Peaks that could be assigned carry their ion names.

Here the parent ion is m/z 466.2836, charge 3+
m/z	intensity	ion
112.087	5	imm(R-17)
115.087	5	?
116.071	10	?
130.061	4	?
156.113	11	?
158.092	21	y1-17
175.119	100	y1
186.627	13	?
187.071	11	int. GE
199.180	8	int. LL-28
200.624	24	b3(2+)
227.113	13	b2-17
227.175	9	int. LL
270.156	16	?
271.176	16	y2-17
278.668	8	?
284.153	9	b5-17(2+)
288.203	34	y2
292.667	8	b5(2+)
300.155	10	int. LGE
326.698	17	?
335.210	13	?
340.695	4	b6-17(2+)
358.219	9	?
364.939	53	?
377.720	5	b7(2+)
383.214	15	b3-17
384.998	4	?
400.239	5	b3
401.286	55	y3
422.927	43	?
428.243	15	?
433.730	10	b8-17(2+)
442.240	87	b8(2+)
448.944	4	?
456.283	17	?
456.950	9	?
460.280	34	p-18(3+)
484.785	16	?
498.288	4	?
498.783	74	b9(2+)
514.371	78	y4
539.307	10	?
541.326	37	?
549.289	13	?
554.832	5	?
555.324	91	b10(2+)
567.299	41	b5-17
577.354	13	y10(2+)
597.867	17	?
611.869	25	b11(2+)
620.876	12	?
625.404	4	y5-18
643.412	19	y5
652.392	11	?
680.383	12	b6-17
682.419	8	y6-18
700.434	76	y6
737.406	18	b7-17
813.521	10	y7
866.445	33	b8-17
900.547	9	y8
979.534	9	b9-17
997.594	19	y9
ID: SRRPSLGELLLR
Certainty: 99%
Also possible: none close
Mods: none; Theoretical neutral mass: 1395.8310 Da; Explained intensity: 73%; Bonds covered: 10 of 11; Protein: FHF complex subunit HOOK-interacting protein 1B (FHIP1B, Q8N612); Location: 855-866; Organism: Homo sapiens; Neutral mass: 1395.829 Da; Residues the ladder does not order: S1-R2

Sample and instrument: Sample: Homo sapiens. The proteins had been digested by trypsin. Acquired with HCD fragmentation.